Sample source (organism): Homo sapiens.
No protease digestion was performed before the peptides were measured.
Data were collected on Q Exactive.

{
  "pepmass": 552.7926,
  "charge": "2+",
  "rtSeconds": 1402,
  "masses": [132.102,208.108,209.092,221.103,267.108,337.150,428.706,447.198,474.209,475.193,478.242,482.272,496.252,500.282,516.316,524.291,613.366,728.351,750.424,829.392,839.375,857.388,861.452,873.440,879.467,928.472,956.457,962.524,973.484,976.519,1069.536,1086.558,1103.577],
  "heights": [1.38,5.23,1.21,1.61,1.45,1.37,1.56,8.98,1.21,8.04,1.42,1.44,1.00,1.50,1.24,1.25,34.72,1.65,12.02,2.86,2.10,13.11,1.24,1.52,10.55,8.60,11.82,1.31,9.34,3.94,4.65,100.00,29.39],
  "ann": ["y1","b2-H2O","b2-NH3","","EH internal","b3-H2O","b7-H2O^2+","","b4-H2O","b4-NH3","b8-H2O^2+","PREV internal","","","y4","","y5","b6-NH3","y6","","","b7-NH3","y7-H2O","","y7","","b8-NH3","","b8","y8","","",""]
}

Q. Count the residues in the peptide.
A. Its length is 9 residues.

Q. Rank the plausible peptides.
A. QPEHPREVL
Certainty: 99%
Competing matches: none in contention

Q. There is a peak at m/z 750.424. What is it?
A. mz=750.424; ion=y6; description=the last 6 residues (HPREVL), charge 1+